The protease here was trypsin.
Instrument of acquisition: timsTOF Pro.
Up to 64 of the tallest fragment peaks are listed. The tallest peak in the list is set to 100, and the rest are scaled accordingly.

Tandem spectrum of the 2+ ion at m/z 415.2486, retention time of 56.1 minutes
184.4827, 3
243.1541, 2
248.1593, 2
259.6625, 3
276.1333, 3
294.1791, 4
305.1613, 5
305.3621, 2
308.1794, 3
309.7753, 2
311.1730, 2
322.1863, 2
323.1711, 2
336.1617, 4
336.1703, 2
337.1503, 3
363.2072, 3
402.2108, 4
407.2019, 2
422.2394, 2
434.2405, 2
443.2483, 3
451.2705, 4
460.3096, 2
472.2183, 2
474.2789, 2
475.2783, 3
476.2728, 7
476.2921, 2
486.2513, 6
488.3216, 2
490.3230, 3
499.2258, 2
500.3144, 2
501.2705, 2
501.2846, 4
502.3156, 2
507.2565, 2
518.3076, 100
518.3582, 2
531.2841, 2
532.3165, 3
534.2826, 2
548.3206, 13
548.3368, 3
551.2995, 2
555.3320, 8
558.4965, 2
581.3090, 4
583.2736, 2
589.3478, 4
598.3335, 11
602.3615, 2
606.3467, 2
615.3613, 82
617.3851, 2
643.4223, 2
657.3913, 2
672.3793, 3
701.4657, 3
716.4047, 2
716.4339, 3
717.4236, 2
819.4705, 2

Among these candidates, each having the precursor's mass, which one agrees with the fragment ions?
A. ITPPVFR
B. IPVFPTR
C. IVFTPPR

The answer is A, ITPPVFR. Matched b and y ions by option: 6 for A, 1 for B and 1 for C.

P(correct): 0.95
Assigned peaks: 518.3076 [y4+], 615.3613 [y5+], 598.3335 [y5-NH3+], 305.1613 [y2-NH3+], 294.1791 [b3-H2O+], 501.2846 [y4-NH3+], 259.6625 [y4++], 308.1794 [y5++], 716.4047 [y6+], 322.1863 [y2+]